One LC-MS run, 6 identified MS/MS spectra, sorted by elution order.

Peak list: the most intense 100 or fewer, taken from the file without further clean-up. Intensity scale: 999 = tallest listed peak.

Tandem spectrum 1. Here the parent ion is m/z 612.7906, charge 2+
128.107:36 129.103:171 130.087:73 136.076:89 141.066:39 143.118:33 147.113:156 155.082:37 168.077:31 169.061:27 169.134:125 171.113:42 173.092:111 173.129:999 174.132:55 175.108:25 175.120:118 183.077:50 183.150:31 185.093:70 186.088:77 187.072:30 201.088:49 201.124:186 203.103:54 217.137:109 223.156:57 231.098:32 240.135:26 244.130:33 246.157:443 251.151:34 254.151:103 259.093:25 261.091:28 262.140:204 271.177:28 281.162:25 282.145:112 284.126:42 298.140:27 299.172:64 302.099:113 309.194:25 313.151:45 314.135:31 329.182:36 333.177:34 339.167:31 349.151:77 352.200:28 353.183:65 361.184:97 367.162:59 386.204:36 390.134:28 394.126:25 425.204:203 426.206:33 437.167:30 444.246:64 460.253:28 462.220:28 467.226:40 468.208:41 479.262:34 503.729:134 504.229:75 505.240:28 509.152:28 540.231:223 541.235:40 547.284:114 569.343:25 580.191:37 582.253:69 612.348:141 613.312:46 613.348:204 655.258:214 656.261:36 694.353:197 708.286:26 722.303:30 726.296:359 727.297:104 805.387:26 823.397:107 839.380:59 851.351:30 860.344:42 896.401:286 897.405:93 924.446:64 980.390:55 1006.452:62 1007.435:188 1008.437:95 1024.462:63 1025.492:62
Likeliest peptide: TVQGIADDYDK
ID confidence: 99%
Calculated monoisotopic mass: 1223.5670 Da
Bond coverage: 9 of 10
Ions assigned: a2 = 173.129; y6 = 726.296; y8 = 896.401; y4 = 540.231; y5 = 655.258; y2 = 262.140; y3 = 425.204; y9-NH3 = 1007.435; b2 = 201.124; y1-H2O = 129.103; y1 = 147.113; y9-H2O++ = 503.729; int(ADD) = 302.099; y6 iso1 = 727.297; y9-NH3 iso1 = 1008.437; y8 iso1 = 897.405; immonium Y = 136.076; int(QG) = 186.088; y9-H2O++ iso1 = 504.229; y1-NH3 = 130.087; int(QGI) = 299.172; y9 = 1024.462; y9-H2O = 1006.452; y7 = 839.380; a2 iso1 = 174.132; int(GI) = 171.113; y4 iso1 = 541.235; y5 iso1 = 656.261; b3 = 329.182; b4 = 386.204; int(GI-CO) = 143.118; y2-H2O = 244.130; y3 iso1 = 426.206; int(AD) = 187.072; int(DDYD) = 509.152; y6-H2O = 708.286; int(DDY) = 394.126

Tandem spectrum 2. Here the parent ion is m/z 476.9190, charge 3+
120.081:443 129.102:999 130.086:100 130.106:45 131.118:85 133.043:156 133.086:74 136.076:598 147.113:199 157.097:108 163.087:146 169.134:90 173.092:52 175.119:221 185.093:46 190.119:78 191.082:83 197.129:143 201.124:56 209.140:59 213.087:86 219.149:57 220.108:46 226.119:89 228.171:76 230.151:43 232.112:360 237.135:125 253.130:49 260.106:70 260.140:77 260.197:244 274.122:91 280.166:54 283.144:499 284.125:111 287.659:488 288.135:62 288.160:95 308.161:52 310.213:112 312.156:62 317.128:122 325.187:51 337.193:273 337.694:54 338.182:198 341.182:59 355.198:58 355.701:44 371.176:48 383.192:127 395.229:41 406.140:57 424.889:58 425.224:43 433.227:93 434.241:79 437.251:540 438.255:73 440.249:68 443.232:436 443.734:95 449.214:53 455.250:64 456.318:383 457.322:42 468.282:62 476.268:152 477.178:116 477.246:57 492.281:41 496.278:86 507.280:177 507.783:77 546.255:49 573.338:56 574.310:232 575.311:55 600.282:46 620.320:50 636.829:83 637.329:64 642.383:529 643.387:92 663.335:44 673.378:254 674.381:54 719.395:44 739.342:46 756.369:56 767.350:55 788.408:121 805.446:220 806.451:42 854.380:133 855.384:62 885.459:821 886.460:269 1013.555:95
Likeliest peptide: (+43.01)-LC(+57.02)VKPDVHVYR
ID confidence: 99%
Calculated monoisotopic mass: 1427.7344 Da
Bond coverage: 10 of 10
Ions assigned: a1 = 129.102; y7 = 885.459; immonium Y = 136.076; y3 = 437.251; y4++ = 287.659; y7++ = 443.232; int(C(+57.02)V-CO) = 232.112; y5++ = 337.193; y7 iso1 = 886.460; y5 = 673.378; y4 = 574.310; y1 = 175.119; y2 = 338.182; y8++ = 507.280; immonium C(cam) = 133.043; int(VH) = 237.135; b2 = 317.128; y6 = 788.408; b1 = 157.097; y4++ iso1 = 288.160; y7++ iso1 = 443.734; y8 = 1013.555; int(PD) = 213.087; y10++ = 636.829; y8++ iso1 = 507.783; int(VK) = 228.171; y3 iso1 = 438.255; int(C(+57.02)V) = 260.106; int(VKPD) = 440.249; y10++ iso1 = 637.329; int(PDV) = 312.156; int(KPD) = 341.182; int(VH-CO) = 209.140; y10+++ = 424.889; b6 = 756.369; y4 iso1 = 575.311; y5 iso1 = 674.381; y5++ iso1 = 337.694; int(PDVH) = 449.214; int(PD-CO) = 185.093; b6-NH3 = 739.342; a1 iso1 = 130.106; y10+++ iso1 = 425.224

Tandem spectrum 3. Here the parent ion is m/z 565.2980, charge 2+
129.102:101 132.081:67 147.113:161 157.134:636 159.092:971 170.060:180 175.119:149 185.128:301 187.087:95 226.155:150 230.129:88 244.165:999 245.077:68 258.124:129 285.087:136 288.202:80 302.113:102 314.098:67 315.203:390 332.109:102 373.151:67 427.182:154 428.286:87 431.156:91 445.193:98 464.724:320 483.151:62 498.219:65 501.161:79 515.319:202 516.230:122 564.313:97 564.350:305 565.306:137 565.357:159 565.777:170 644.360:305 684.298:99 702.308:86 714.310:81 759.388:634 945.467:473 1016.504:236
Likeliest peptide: LAWDESLAPK
ID confidence: 99%
Calculated monoisotopic mass: 1128.5815 Da
Bond coverage: 9 of 9
Ions assigned: y2 = 244.165; immonium W = 159.092; a2 = 157.134; y7 = 759.388; y8 = 945.467; y3 = 315.203; y8-NH3++ = 464.724; y6 = 644.360; b2 = 185.128; y9 = 1016.504; y5 = 515.319; y1 = 147.113; y2-H2O = 226.155; int(AW) = 258.124; int(DES) = 332.109; int(WD) = 302.113; y1-H2O = 129.102; b6-H2O = 684.298; int(DESL) = 445.193; int(WDE) = 431.156; int(AW-CO) = 230.129; y4 = 428.286; b6 = 702.308; int(DE) = 245.077; int(AWD) = 373.151; int(DES-H2O) = 314.098

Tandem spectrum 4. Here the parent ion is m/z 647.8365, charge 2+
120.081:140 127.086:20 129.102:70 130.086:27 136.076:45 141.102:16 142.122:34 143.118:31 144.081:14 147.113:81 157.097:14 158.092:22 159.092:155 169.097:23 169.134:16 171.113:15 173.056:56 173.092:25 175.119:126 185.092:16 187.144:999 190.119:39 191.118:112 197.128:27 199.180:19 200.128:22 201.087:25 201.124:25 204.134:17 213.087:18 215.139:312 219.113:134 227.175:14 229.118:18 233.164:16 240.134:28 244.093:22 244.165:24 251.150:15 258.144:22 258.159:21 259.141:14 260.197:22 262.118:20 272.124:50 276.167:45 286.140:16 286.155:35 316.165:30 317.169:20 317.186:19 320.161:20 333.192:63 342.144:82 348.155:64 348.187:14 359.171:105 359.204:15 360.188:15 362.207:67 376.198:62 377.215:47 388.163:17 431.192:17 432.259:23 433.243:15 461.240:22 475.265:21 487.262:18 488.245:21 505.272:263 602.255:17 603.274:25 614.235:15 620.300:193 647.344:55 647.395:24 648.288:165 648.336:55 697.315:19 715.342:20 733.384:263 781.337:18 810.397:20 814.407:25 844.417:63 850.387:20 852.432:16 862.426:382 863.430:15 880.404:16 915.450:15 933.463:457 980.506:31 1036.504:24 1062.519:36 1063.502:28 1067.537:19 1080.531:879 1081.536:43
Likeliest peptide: TIFAELDQTTR
ID confidence: 99%
Calculated monoisotopic mass: 1293.6565 Da
Bond coverage: 9 of 10
Ions assigned: a2 = 187.144; y9 = 1080.531; y8 = 933.463; y7 = 862.426; b2 = 215.139; y4 = 505.272; y6 = 733.384; y5 = 620.300; immonium F = 120.081; int(FA) = 219.113; y1 = 175.119; int(FA-CO) = 191.118; b3 = 362.207; int(FAE) = 348.155; y7-H2O = 844.417; y3 = 377.215; y2 = 276.167; y9 iso1 = 1081.536; y9-H2O = 1062.519; y9-NH3 = 1063.502; b2-H2O = 197.128; y5-NH3 = 603.274; int(LD-CO) = 201.124; int(AE) = 201.087; int(AE-CO) = 173.092; int(IFAE) = 461.240; int(DQ) = 244.093; y1-NH3 = 158.092; y2-H2O = 258.159; y4-NH3 = 488.245; int(LD) = 229.118; y4-H2O = 487.262; y7 iso1 = 863.430; y8-H2O = 915.450; b4 = 433.243; y3-H2O = 359.204; y3-NH3 = 360.188; y2-NH3 = 259.141

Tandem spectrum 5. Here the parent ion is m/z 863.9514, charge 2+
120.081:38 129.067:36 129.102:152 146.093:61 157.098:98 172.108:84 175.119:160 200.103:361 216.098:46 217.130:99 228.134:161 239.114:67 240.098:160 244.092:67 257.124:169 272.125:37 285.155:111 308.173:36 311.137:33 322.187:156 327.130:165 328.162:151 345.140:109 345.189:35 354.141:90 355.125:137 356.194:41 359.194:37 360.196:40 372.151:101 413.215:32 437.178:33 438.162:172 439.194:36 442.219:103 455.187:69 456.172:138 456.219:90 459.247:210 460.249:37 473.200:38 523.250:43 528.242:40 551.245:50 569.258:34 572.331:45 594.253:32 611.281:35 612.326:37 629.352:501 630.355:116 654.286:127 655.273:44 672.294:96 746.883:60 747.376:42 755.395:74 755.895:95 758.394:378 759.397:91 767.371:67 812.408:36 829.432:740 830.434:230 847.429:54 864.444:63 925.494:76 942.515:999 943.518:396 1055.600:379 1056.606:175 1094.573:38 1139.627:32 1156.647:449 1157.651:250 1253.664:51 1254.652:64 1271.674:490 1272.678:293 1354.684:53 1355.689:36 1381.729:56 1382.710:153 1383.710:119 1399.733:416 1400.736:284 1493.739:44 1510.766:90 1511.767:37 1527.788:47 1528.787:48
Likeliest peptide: (+43.01)-GVQQDTILAEGLHFR
ID confidence: 99%
Calculated monoisotopic mass: 1725.8798 Da
Bond coverage: 13 of 14
Ions assigned: y8 = 942.515; y7 = 829.432; y5 = 629.352; y11 = 1271.674; y10 = 1156.647; y12 = 1399.733; y8 iso1 = 943.518; y9 = 1055.600; y6 = 758.394; b2 = 200.103; y11 iso1 = 1272.678; y12 iso1 = 1400.736; y10 iso1 = 1157.651; y7 iso1 = 830.434; y3 = 459.247; y9 iso1 = 1056.606; int(QQ) = 257.124; int(QDT-H2O) = 327.130; int(VQ) = 228.134; y1 = 175.119; y2 = 322.187; y12-NH3 = 1382.710; b3 = 328.162; b6-H2O = 654.286; y12-NH3 iso1 = 1383.710; y5 iso1 = 630.355; int(QDT) = 345.140; y3-NH3 = 442.219; int(QQD) = 372.151; b6 = 672.294; y13-H2O++ iso1 = 755.895; y6 iso1 = 759.397; y13-NH3 = 1510.766; b4 = 456.219; a2 = 172.108; y8-NH3 = 925.494; y13-H2O++ = 755.395; int(QD) = 244.092; b7-H2O = 767.371; y11-NH3 = 1254.652; y12-H2O = 1381.729; y11-H2O = 1253.664; y13 iso1 = 1528.787; y13 = 1527.788; int(QD-CO) = 216.098; y4 = 572.331; b6-NH3 = 655.273; int(VQQ) = 356.194; int(QQDT) = 473.200; immonium F = 120.081; y5-NH3 = 612.326; y13-NH3 iso1 = 1511.767; y3 iso1 = 460.249; b4-NH3 = 439.194; y7-NH3 = 812.408; int(GLH) = 308.173; b3-NH3 = 311.137; y10-NH3 = 1139.627

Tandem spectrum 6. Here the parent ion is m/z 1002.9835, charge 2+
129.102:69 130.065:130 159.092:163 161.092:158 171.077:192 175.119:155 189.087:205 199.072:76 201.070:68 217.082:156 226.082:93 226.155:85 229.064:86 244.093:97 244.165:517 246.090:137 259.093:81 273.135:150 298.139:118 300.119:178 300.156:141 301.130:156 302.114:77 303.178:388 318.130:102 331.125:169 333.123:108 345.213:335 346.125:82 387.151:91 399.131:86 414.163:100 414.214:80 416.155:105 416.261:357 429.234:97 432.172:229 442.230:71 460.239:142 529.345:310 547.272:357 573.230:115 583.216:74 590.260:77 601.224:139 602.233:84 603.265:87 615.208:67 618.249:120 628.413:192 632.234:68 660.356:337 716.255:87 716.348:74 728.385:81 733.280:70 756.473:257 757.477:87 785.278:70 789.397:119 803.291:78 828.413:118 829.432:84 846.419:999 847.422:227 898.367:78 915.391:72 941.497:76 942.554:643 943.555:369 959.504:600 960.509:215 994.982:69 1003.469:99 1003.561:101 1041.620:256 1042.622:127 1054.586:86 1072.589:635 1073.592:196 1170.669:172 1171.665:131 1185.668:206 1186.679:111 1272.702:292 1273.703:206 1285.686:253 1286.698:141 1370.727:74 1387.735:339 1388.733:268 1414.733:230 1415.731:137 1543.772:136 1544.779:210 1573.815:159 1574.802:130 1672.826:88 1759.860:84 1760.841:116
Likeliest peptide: TSENWDSLLLGELSDTPK
ID confidence: 90%
Calculated monoisotopic mass: 2003.9688 Da
Bond coverage: 15 of 17
Ions assigned: y8 = 846.419; y10 = 1072.589; y9 = 959.504; y2 = 244.165; y5 = 547.272; y13 = 1387.735; y6 = 660.356; y3 = 345.213; y12 = 1272.702; y13 iso1 = 1388.733; b4 = 432.172; y8 iso1 = 847.422; y9 iso1 = 960.509; y11 = 1185.668; y12 iso1 = 1273.703; b2 = 189.087; y10 iso1 = 1073.592; b2-H2O = 171.077; b3-H2O = 300.119; int(SEN) = 331.125; immonium W = 159.092; y14 = 1573.815; a2 = 161.092; int(NW) = 301.130; int(SE) = 217.082; int(NW-CO) = 273.135; y4 = 460.239; int(LGE) = 300.156; b5-NH3 = 601.224; b5 = 618.249; y7 = 789.397; y8-H2O = 828.413; y11 iso1 = 1186.679; int(NWD) = 416.155; b3 = 318.130; b4-H2O = 414.163; int(DSLL) = 429.234; int(EN) = 244.093; int(EN-H2O) = 226.082; b6-NH3 = 716.255; y10-H2O = 1054.586; y2-H2O = 226.155; b5-NH3 iso1 = 602.233; b7-NH3 = 803.291; int(WD) = 302.114; a5 = 590.260; int(SE-H2O) = 199.072; y9-H2O = 941.497; b8-H2O = 915.391; y4-H2O = 442.230; b6 = 733.280; y1-H2O = 129.102

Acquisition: Sample organism: Homo sapiens. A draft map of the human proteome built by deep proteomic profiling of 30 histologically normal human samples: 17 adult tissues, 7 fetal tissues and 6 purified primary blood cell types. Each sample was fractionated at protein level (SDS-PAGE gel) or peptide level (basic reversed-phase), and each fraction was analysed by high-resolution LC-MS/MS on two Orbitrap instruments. Precursors were fragmented using HCD.